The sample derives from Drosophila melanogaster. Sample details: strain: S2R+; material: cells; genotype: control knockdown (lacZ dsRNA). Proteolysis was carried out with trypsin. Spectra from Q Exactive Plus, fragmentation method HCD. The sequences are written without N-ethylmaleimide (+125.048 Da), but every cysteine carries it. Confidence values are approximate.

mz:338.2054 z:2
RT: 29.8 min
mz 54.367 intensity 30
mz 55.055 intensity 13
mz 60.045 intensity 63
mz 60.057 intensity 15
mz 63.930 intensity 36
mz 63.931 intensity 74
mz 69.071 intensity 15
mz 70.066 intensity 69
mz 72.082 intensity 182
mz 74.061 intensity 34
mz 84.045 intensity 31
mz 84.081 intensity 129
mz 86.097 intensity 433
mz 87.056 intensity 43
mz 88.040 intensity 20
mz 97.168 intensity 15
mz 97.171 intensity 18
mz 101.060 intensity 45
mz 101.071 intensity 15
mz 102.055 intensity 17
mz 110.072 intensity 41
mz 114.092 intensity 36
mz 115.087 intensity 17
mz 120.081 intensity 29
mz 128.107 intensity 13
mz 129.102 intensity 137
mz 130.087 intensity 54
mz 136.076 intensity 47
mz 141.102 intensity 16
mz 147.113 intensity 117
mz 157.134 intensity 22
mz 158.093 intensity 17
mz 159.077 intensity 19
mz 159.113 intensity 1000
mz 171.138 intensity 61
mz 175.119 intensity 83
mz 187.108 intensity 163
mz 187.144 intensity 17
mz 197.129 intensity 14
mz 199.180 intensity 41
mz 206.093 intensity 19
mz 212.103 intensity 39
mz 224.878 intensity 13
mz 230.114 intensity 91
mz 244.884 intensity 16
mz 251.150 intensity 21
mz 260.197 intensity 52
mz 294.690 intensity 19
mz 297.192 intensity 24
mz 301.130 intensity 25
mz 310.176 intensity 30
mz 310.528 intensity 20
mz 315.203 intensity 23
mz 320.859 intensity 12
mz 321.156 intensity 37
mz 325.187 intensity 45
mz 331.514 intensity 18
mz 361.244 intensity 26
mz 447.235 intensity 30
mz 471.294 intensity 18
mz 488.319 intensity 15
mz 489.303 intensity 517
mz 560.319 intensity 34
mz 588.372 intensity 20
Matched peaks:
147.113	y1 +K
260.197	y2 +L
361.244	y3 +T
489.303	y5 +GA
588.372	y6 +V
294.690	y6++
187.108	b2 +SV
129.102	y1-H2O
130.087	y1-NH3
471.294	y5-H2O
60.045	a1
159.113	a2
212.103	internal GAT-H2O
230.114	internal GAT
72.082	imm. V
74.061	imm. T
84.081	imm. K-NH3
86.097	imm. L/I
Suggested sequence: SVGATLK [strong]
Modifications: none; Calculated mass: 674.3963 Da; Error: -0.1 ppm; Matched intensity: 70%; Backbone bonds with an ion: 5 of 6; Neutral mass: 674.396 Da